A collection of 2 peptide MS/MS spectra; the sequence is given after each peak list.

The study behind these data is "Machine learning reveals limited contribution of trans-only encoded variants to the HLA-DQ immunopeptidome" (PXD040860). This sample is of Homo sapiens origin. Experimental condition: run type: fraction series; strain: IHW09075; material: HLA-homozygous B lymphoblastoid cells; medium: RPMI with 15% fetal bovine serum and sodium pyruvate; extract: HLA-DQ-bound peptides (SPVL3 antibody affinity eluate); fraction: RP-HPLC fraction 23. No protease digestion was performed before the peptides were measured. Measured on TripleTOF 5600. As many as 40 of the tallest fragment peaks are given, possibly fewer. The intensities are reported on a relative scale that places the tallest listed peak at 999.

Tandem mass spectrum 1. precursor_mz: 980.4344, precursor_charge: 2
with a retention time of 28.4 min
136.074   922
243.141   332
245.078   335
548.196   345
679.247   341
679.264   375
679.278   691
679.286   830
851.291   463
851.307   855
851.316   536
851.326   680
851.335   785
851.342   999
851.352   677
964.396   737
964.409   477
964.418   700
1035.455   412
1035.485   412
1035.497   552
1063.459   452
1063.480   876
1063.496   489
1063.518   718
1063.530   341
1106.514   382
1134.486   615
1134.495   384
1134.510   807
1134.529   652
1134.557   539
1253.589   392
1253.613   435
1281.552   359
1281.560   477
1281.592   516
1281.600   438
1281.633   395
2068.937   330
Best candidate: YRDEDGDLVAFSSDEEL, probable, 90%
Formula: C83H122N20O35
Backbone bonds with an ion: 6 of 16
Precursor neutral mass: 1958.854 Da
Peak assignments: immonium Y = 136.074, y2-H2O = 243.141, b5 = 679.264, y6 = 679.278, b7 = 851.316, b8 = 964.396, a9 = 1035.485, b9 = 1063.459, a10 = 1106.514, b10 = 1134.510, a11 = 1253.589, b11 = 1281.560, y12 = 1281.592

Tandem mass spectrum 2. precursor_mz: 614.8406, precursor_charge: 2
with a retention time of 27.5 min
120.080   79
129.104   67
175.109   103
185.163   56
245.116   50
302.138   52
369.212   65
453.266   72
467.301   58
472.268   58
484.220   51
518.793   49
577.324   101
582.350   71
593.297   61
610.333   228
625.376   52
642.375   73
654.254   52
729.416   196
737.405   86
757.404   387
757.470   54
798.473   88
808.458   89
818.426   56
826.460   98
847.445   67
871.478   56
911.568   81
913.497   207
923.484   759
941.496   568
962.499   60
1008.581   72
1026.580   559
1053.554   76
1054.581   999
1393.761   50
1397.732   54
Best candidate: DAPRAVFPSIVG, probable, 90%
Formula: C56H89N15O16
Backbone bonds with an ion: 5 of 11
Precursor neutral mass: 1227.667 Da
Peak assignments: immonium F = 120.080, y2 = 175.109, b10-H2O²⁺ = 518.793, b11²⁺ = 577.324, b6-NH3 = 593.297, b6 = 610.333, a7 = 729.416, b7 = 757.404, a9 = 913.497, b9-H2O = 923.484, b9 = 941.496, a10 = 1026.580, b10 = 1054.581